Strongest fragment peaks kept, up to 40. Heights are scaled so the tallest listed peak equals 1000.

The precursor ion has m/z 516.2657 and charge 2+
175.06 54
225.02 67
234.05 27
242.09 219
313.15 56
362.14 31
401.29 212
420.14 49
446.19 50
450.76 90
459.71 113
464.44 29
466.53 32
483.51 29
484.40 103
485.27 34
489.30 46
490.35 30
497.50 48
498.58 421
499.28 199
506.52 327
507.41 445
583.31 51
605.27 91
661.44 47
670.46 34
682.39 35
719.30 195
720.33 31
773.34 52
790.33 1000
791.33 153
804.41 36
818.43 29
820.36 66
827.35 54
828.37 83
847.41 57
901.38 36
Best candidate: LQANGWQSK
Estimated confidence: 99%
Could also be: none close
Calculated monoisotopic mass: 1030.5196 Da
Explained intensity: 58%
Backbone bonds with an ion: 7 of 8
Precursor neutral mass: 1030.517 Da
Order not shown by the fragments: S8-K9
Fragment ions: 234.05 [y2], 362.14 [y3], 605.27 [y5], 719.30 [y6], 790.33 [y7], 459.71 [y8 2+], 242.09 [b2], 313.15 [b3], 484.40 [b5], 773.34 [y7-NH3], 901.38 [y8-NH3], 450.76 [y8-H2O 2+], 225.02 [b2-NH3], 507.41 [precursor-H2O 2+], 485.27 [b5 13C], 720.33 [y6 13C], 791.33 [y7 13C]

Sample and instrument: Digestion enzyme: trypsin. Measured on LTQ Orbitrap Velos (CID). MS2 resolution: low (0.5 m/z tolerance).